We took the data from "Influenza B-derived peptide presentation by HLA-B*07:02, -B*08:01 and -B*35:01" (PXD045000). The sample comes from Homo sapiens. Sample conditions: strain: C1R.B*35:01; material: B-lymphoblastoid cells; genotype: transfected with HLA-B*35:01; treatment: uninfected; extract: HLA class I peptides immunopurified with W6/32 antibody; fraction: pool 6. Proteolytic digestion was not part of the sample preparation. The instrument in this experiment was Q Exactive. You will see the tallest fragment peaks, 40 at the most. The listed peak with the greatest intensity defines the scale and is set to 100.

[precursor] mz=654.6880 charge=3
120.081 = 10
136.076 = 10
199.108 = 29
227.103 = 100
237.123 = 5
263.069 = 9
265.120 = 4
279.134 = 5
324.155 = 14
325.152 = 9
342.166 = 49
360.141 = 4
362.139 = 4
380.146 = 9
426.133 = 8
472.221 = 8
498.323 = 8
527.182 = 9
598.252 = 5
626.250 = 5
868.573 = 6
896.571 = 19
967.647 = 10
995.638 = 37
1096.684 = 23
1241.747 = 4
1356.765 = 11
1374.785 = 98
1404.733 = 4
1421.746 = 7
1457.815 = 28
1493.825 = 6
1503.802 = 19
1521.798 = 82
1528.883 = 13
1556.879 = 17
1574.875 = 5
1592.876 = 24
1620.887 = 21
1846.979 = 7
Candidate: LRKGINTLVTYDM(ox)VPEP 90%
Modified residues: oxidation on M13 | Precursor mass error: +6.6 ppm | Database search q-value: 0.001 | From protein: Cytochrome c oxidase subunit 5A, mitochondrial (COX5A, P20674) | Protein's organism: Homo sapiens | Neutral mass: 1961.042 Da | Order not fixed by the main ion series: L1-L8, Y11-D12, P15-E16
Assigned peaks:
mz,ion
342.166,y3
896.571,b8
995.638,b9
498.323,b9++
1096.684,b10
1374.785,b12
1521.798,b13
1620.887,b14
1846.979,b16
227.103,y2-H2O
324.155,y3-H2O
1241.747,b11-H2O
1356.765,b12-H2O
1457.815,b13-CH4SO
1503.802,b13-H2O
1556.879,b14-CH4SO
868.573,a8
967.647,a9
1493.825,a13
237.123,internal TY-CO
263.069,internal DM(ox)
265.120,internal TY
362.139,internal DM(ox)V
380.146,internal TYD
426.133,internal YDM(ox)
527.182,internal TYDM(ox)
136.076,imm Y